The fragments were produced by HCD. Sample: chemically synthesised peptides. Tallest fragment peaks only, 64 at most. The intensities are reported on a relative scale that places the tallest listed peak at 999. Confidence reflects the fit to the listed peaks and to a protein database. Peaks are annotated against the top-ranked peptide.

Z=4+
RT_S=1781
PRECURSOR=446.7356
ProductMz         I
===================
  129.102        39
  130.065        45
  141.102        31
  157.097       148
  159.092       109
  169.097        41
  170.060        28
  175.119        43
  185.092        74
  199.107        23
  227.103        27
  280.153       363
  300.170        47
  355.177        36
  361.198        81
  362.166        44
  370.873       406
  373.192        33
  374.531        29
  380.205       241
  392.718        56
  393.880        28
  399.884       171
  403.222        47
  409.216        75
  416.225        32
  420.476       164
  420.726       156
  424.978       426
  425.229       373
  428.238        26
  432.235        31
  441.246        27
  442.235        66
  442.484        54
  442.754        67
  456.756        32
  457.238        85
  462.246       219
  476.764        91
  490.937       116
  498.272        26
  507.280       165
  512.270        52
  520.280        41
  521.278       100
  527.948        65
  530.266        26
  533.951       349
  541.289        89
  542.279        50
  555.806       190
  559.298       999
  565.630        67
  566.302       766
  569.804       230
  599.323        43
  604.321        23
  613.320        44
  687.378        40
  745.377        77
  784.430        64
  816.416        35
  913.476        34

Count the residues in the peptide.
Residue count: 15.

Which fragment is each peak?
175.12: y1, 361.20: y2, 462.25: y3, 559.30: y4, 280.15: y4++, 745.38: y5, 373.19: y5++, 816.42: y6, 913.48: y7, 457.24: y7++, 490.94: y12+++, 533.95: y13+++, 566.30: y14+++, 424.98: y14++++, 185.09: b2, 520.28: b10++, 613.32: b11++, 409.22: b11+++, 541.29: y4-H2O, 157.10: a2, 442.24: p-H2O++++, 442.48: p-NH3++++, 141.10: int PA-CO, 169.10: int PA, 199.11: int PT, 227.10: int PE, 355.18: int PAW, 159.09: imm W, 425.23: y14++++ iso1

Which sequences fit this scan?
SPEVRSSKPAWPTWR
Reliability: near certain, 99%
Competing matches: none